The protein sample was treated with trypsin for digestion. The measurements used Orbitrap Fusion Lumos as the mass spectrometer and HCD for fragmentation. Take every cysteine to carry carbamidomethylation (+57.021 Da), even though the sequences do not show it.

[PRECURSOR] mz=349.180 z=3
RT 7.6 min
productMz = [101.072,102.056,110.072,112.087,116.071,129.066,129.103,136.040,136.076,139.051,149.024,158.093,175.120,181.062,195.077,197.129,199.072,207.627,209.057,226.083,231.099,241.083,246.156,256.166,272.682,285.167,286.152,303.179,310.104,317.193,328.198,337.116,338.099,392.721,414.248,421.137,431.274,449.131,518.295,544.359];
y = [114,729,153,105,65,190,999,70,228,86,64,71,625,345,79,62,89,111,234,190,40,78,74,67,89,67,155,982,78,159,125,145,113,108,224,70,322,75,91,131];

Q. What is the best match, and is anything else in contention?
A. ENEELKQR (99%)

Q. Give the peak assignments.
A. y1 = 175.120 | y2 = 303.179 | y3 = 431.274 | y4 = 544.359 | y4++ = 272.682 | y1-NH3 = 158.093 | y2-H2O = 285.167 | y2-NH3 = 286.152 | y3-NH3 = 414.248 | y3-NH3++ = 207.627 | y5-H2O++ = 328.198 | y6-H2O++ = 392.721 | b2-H2O = 226.083 | a1 = 102.056 | imm(Q) = 101.072 | imm(R-NH3) = 112.087

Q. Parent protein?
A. Nucleoprotein TPR (TPR, P12270), residues 1577 to 1584.

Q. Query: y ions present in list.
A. y1, y2, y3 and y4.

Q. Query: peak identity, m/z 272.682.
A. What appears at m/z 272.682 is y4++, namely the last 4 residues (LKQR), charge 2+.

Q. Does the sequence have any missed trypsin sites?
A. 1 missed: after K6.